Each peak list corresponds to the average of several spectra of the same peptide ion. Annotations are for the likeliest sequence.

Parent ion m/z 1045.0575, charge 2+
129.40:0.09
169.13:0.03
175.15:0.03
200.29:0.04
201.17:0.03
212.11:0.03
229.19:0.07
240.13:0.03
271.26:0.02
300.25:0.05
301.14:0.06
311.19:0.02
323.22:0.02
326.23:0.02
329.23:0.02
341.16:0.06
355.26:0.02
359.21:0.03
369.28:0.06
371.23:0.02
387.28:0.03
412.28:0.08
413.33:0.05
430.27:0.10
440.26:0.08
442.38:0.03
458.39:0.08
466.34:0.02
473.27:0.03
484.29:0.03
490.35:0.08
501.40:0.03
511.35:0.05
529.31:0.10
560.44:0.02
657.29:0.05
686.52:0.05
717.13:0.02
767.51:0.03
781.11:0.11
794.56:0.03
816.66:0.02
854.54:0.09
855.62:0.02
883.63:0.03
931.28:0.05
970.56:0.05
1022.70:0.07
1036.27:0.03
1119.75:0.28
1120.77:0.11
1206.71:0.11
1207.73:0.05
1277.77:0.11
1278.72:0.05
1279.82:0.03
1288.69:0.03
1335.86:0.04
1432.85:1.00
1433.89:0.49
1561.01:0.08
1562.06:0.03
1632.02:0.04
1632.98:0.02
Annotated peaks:
1432.85 y14
1433.89 y14 isotope
1119.75 y11
1120.77 y11 isotope
1206.71 y12
781.11 y15++
430.27 a5
529.31 b6
854.54 y8
490.35 y4
440.26 b5-H2O
458.39 b5
1561.01 y15
1022.70 y10
229.19 b2
369.28 b4-H2O
300.25 b3
511.35 b6-H2O
657.29 b7
970.56 b10
686.52 y6
931.28 y19++
1632.02 y16
1335.86 y13
359.21 a4
387.28 b4
473.27 y4-NH3
1036.27 parent-H2O++
175.15 y1
1562.06 y15 isotope
883.63 b9
501.40 a6
816.66 y16++
560.44 y11++
1632.98 y16 isotope
717.13 y14++
Peptide matches:
#1 VEASAAKPESPPAPAPVPAFR	0.99
Calculated monoisotopic mass: 2088.1004 Da; Order taken from the database: V1-E2, P12-A13, P14-A15, P16-V17, P18-F20

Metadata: The sample was taken from Zea mays. Ion dissociation was performed by HCD. Fragment tolerance: 0.5 m/z.